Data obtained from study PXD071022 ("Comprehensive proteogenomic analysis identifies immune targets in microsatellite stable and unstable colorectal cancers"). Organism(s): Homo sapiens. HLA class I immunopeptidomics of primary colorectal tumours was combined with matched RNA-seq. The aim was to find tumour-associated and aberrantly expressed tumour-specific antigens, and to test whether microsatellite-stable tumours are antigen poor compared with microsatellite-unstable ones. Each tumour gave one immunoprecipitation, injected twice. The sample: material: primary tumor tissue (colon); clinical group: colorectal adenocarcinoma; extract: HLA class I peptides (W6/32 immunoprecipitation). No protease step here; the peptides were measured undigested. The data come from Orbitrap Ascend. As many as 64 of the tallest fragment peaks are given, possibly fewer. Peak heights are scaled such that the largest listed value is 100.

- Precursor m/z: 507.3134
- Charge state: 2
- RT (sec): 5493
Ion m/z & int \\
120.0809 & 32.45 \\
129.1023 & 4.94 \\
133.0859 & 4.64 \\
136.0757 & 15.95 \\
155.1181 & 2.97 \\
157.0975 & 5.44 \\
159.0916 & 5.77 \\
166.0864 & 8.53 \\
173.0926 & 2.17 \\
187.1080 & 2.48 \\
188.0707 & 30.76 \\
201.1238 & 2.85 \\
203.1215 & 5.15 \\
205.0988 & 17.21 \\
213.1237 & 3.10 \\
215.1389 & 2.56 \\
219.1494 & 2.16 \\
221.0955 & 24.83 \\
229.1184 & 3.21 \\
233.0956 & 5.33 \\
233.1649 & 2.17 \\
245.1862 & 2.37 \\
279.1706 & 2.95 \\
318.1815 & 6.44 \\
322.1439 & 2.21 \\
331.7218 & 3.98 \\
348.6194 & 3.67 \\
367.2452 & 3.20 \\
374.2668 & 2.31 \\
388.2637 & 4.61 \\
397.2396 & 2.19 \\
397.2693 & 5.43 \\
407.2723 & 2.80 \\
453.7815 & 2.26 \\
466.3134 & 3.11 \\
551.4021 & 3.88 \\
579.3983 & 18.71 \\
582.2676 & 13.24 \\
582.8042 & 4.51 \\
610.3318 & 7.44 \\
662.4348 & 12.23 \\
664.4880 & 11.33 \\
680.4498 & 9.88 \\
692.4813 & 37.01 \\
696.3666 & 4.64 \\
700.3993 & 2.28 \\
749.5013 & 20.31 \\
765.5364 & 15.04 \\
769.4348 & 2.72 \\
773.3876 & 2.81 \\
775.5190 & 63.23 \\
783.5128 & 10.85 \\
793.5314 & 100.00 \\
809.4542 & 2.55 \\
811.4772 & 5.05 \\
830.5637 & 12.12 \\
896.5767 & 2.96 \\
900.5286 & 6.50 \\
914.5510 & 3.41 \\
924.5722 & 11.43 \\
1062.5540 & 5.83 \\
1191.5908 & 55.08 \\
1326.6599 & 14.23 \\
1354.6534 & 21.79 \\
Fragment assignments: y2 +MA (221.10); y3 +T (322.14); y8 (900.53); b3 +LPR (367.25); b4 +V (466.31); b5 +L (579.40); b6 +L (692.48); b7 +T (793.53); b7^2 (397.27); b8 +M (924.57); b7-H2O (775.52); b7-H2O^2 (388.26); b8-H2O^2 (453.78); a5 (551.40); a6 (664.49); a7 (765.54); a8 (896.58); int. PRVLLT (680.45)
ID: LPRVLLTMA
Confidence: 0.99
Close rivals: nothing close
Mass error: +1.9 ppm
Intensity explained: 46%
Protein's organism: Homo sapiens
Measured neutral mass: 1012.612 Da